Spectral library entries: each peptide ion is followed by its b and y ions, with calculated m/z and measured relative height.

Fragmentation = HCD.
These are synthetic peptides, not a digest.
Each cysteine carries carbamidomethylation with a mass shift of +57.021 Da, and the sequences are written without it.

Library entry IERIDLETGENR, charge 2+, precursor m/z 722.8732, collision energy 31
175.119[306] (y1); 243.134[152] (b2); 289.162[814] (y2); 399.235[248] (b3); 475.226[75] (y4)
512.319[42] (b4); 576.274[445] (y5); 601.810[768] (y10++); 627.346[999] (b5); 666.331[89] (y11++)
740.430[104] (b6); 818.400[971] (y7); 869.473[430] (b7); 933.427[379] (y8); 970.520[114] (b8)
1027.542[105] (b9); 1046.511[352] (y9); 1156.584[734] (b10); 1270.627[193] (b11)

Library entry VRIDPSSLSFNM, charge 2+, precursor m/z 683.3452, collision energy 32
150.058[311] (y1); 264.101[435] (y2); 478.264[171] (b9++); 484.288[999] (b4); 668.373[143] (b6)
755.405[574] (b7); 868.489[695] (b8); 955.521[867] (b9); 1102.589[589] (b10); 1216.632[197] (b11)

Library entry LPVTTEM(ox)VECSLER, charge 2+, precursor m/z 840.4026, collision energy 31
175.119[258] (y1); 211.144[999] (b2); 304.162[110] (y2); 310.213[306] (b3); 411.260[191] (b4)
417.246[55] (y3); 504.278[137] (y4); 520.231[24] (y8++); 584.752[39] (y9++); 635.276[23] (y10++)
641.350[75] (b6); 664.308[327] (y5); 685.800[74] (y11++); 735.334[35] (y12++); 783.861[641] (y13++)
788.386[37] (b7); 793.351[511] (y6); 887.454[63] (b8); 892.419[444] (y7); 1016.497[27] (b9)
1039.455[325] (y8); 1168.497[343] (y9); 1269.545[460] (y10); 1370.593[859] (y11); 1469.661[268] (y12)
1566.714[57] (y13)

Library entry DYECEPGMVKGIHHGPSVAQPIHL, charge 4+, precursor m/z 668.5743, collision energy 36
132.102[24] (y1); 269.161[999] (y2); 279.098[321] (b2); 382.245[29] (y3); 408.140[65] (b3)
479.298[215] (y4); 481.277[25] (y9++); 509.788[7] (y10++); 568.171[7] (b4); 578.317[117] (y11++)
607.356[16] (y5); 626.677[16] (y18+++); 646.847[21] (y12++); 659.028[203] (y19+++); 678.393[46] (y6)
731.899[50] (y14++); 755.386[28] (y21+++); 777.462[18] (y7); 795.947[46] (y15++); 798.400[39] (y22+++)
845.481[43] (y16++); 864.494[19] (y8); 911.001[14] (y17++); 939.512[33] (y18++); 961.547[54] (y9)
988.038[151] (y19++); 1018.568[90] (y10); 1052.560[14] (y20++); 1155.627[23] (y11); 1292.686[10] (y12)

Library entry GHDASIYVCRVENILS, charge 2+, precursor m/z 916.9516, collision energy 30
110.071[225] (imm(H)); 195.088[999] (b2); 310.115[687] (b3); 381.152[443] (b4); 468.184[319] (b5)
580.269[35] (b10++); 581.268[270] (b6); 629.803[51] (b11++); 694.325[188] (b12++); 744.331[191] (b7)
751.346[751] (b13++); 807.888[337] (b14++); 830.473[60] (y7); 843.400[83] (b8); 864.430[178] (b15++)
990.504[294] (y8); 1089.572[360] (y9); 1159.531[83] (b10); 1252.635[714] (y10); 1258.600[48] (b11)
1365.719[254] (y11); 1387.642[94] (b12); 1452.752[345] (y12); 1501.685[52] (b13); 1523.789[243] (y13)
1638.816[382] (y14)

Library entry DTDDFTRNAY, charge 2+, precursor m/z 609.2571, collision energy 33
182.081[726] (y1); 217.082[799] (b2); 253.118[139] (y2); 332.109[247] (b3); 367.161[27] (y3)
386.193[18] (y6++); 426.180[34] (b7++); 447.136[244] (b4); 483.202[40] (b8++); 518.720[38] (b9++)
523.262[345] (y4); 594.204[30] (b5); 624.310[885] (y5); 695.252[12] (b6); 771.378[801] (y6)
851.353[153] (b7); 886.405[667] (y7); 965.396[221] (b8); 1001.432[999] (y8); 1036.433[165] (b9)
1102.480[8] (y9)

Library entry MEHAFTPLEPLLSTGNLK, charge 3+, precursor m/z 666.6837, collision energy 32
147.113[71] (y1); 216.134[7] (y4++); 260.197[67] (y2); 261.090[10] (b2); 359.155[14] (b6++)
366.716[7] (y7++); 374.240[71] (y3); 398.149[196] (b3); 407.681[296] (b7++); 431.261[176] (y4)
464.223[71] (b8++); 469.186[281] (b4); 471.785[746] (y9++); 528.745[75] (b9++); 532.309[259] (y5)
577.271[120] (b10++); 616.255[263] (b5); 619.341[997] (y6); 633.813[18] (b11++); 717.302[683] (b6)
732.425[999] (y7); 814.355[52] (b7); 845.509[335] (y8); 927.439[256] (b8); 942.562[907] (y9)
1056.482[375] (b9); 1071.604[76] (y10); 1184.688[11] (y11); 1266.619[34] (b11)

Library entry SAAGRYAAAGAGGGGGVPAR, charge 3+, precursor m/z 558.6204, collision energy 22
159.076[70] (b2); 172.108[18] (y3++); 175.119[23] (y1); 230.114[20] (b3); 246.156[9] (y2)
278.664[18] (y6++); 307.174[50] (y7++); 335.685[95] (y8++); 339.172[11] (b7++); 343.209[727] (y3)
364.196[288] (y9++); 374.690[66] (b8++); 399.714[161] (y10++); 410.209[115] (b9++); 428.225[233] (y11++)
438.720[563] (b10++); 442.277[93] (y4); 463.744[133] (y12++); 474.238[557] (b11++); 499.299[293] (y5)
502.749[499] (b12++); 531.260[361] (b13++); 534.781[12] (y14++); 556.320[475] (y6); 559.771[263] (b14++)
588.281[180] (b15++); 606.299[15] (b6); 613.342[576] (y7); 616.792[197] (b16++); 666.326[169] (b17++)
670.363[701] (y8); 677.337[79] (b7); 722.874[50] (y17++); 727.385[999] (y9); 748.374[177] (b8)
750.371[14] (b19++); 758.392[221] (y18++); 798.422[68] (y10); 819.411[258] (b9); 855.443[102] (y11)
876.432[277] (b10); 926.480[14] (y12); 947.469[299] (b11); 1004.491[94] (b12); 1061.512[22] (b13)
1232.577[15] (b16); 1387.719[8] (y16)

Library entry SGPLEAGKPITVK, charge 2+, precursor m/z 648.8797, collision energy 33
145.061[51] (b2); 147.113[433] (y1); 242.114[999] (b3); 246.181[244] (y2); 347.229[289] (y3)
355.198[228] (b4); 407.263[29] (y8++); 419.227[9] (b9++); 460.313[27] (y4); 471.785[120] (y9++)
484.240[210] (b5); 526.293[19] (b11++); 528.327[119] (y10++); 555.277[105] (b6); 557.366[854] (y5)
575.827[5] (b12++); 576.853[889] (y11++); 605.364[274] (y12++); 612.299[33] (b7); 685.461[104] (y6)
740.394[56] (b8); 742.482[569] (y7); 813.519[865] (y8); 837.446[13] (b9); 942.562[663] (y9)
950.531[54] (b10); 1051.578[64] (b11); 1055.646[208] (y10); 1150.647[44] (b12); 1152.699[24] (y11)

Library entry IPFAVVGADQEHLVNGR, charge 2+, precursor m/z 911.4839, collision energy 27
175.119[92] (y1); 211.144[299] (b2); 232.140[140] (y2); 346.183[424] (y3); 358.213[132] (b3)
429.250[437] (b4); 445.252[233] (y4); 528.318[558] (b5); 558.336[218] (y5); 598.294[72] (y11++)
627.386[395] (b6); 647.829[59] (y12++); 684.408[58] (b7); 695.395[286] (y6); 732.881[76] (y14++)
755.445[48] (b8); 824.428[66] (b16++); 824.437[66] (y7); 854.942[166] (y16++); 870.472[117] (b9)
952.496[247] (y8); 1067.523[253] (y9); 1138.560[185] (y10); 1195.581[999] (y11); 1264.632[81] (b12)
1294.650[565] (y12); 1377.716[56] (b13); 1393.718[105] (y13); 1464.755[120] (y14)

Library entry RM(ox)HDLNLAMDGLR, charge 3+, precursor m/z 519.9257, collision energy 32
175.119[146] (y1); 221.105[26] (b3++); 278.618[442] (b4++); 288.203[24] (y2); 296.150[21] (y5++)
335.160[210] (b5++); 345.224[398] (y3); 392.182[999] (b6++); 441.203[51] (b3); 448.724[239] (b7++)
460.251[250] (y4); 484.243[92] (b8++); 556.230[206] (b4); 559.287[31] (y10++); 591.292[588] (y5)
662.329[602] (y6); 669.314[79] (b5); 775.413[165] (y7); 783.357[199] (b6); 889.456[135] (y8)
896.441[22] (b7); 967.478[36] (b8); 1002.540[21] (y9)

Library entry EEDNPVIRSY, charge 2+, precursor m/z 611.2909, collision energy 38
182.081[90] (y1); 259.092[47] (b2); 269.113[48] (y2); 367.713[86] (y6++); 374.119[24] (b3)
425.214[343] (y3); 488.162[13] (b4); 538.298[437] (y4); 585.215[8] (b5); 637.367[288] (y5)
734.420[999] (y6); 848.462[180] (y7); 953.469[8] (b8); 963.489[162] (y8)